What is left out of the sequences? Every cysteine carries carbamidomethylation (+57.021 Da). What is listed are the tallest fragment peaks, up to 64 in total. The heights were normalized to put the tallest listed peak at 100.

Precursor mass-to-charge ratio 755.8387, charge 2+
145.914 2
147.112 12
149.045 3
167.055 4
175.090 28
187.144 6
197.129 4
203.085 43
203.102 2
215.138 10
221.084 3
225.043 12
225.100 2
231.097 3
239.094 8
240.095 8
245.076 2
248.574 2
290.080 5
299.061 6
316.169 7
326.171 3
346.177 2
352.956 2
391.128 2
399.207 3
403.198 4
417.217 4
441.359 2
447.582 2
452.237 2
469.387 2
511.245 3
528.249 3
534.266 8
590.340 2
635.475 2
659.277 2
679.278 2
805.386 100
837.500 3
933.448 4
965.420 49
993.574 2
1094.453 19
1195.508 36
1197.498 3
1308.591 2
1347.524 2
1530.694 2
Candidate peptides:
1. AMLTECPSSCQVK [0.99]
Chemical formula: C60H103N17O22S3 | Mass error: +0.2 ppm | Protein's organism: Caenorhabditis elegans | Residues the ladder does not order: A1-M2, P7-S9, C10-V12
Ion assignments: 805.386 = y7, 965.420 = y8, 203.085 = b2, 1195.508 = y10, 175.090 = a2, 1094.453 = y9, 147.112 = y1, 215.138 = int. LT, 534.266 = y4, 316.169 = b3, 187.144 = int. LT-CO, 290.080 = int. EC, 197.129 = int. LT-H2O, 417.217 = b4, 403.198 = y7²⁺, 399.207 = b4-H2O, 528.249 = b5-H2O, 231.097 = int. TE, 1308.591 = y11, 659.277 = int. PSSCQV, 1347.524 = b12-NH3, 391.128 = int. TEC, 346.177 = int. MLT, 203.102 = int. TE-CO

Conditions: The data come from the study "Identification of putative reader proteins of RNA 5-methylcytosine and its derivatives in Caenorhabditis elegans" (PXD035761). Biological source: Caenorhabditis elegans. The peptides come from proteins digested with trypsin. Acquisition instrument: Q Exactive. Multiply charged fragments may be listed at their singly charged m/z, since the data were charge-deconvoluted.